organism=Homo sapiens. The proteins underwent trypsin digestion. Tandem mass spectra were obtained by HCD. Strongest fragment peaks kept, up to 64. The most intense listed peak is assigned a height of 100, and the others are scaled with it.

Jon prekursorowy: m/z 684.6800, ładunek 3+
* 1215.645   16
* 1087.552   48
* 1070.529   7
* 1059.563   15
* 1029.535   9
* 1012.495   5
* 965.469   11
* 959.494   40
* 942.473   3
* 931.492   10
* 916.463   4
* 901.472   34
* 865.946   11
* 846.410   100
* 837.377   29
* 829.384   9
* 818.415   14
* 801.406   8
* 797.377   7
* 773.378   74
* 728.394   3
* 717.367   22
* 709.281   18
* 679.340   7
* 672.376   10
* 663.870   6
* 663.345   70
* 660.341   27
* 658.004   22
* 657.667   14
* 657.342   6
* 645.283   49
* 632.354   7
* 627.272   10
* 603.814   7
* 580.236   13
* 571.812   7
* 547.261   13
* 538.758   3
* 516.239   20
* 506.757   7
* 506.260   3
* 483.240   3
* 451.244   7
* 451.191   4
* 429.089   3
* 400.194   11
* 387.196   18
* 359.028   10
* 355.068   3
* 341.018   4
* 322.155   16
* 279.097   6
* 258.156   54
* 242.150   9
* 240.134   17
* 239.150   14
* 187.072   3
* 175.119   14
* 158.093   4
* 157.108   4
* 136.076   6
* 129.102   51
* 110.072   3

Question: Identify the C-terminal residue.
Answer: Arginine (R).

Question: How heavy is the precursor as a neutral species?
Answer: Neutral mass: 2051.018 Da; formula: (m/z − 1.00728) × 3.

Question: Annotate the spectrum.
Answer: 175.119 [y1], 322.155 [y2], 451.191 [y3], 580.236 [y4], 709.281 [y5], 837.377 [y6], 965.469 [y7], 483.240 [y7²⁺], 603.814 [y9²⁺], 400.194 [b3], 547.261 [b4], 660.341 [b5], 717.367 [b6], 846.410 [b7], 959.494 [b8], 1087.552 [b9], 1215.645 [b10], 672.376 [b11²⁺], 801.406 [b13²⁺], 865.946 [b14²⁺], 157.108 [y1-H2O], 158.093 [y1-NH3], 258.156 [y2-CH4SO], 387.196 [y3-CH4SO], 516.239 [y4-CH4SO], 645.283 [y5-CH4SO], 773.378 [y6-CH4SO], 901.472 [y7-CH4SO], 451.244 [y7-CH4SO²⁺], 1029.535 [y8-CH4SO], 538.758 [y8-NH3²⁺], 571.812 [y9-CH4SO²⁺], 818.415 [y13-NH3²⁺], 829.384 [b7-NH3], 942.473 [b8-NH3], 1070.529 [b9-NH3], 663.870 [b11-NH3²⁺], 632.354 [a5], 1059.563 [a9], 663.345 [precursor-CH4SO³⁺], 187.072 [GE internal], 242.150 [LQ internal]

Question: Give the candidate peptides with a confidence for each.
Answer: RNEFLGELQKKEEEM(+15.99)R (prob. 0.99)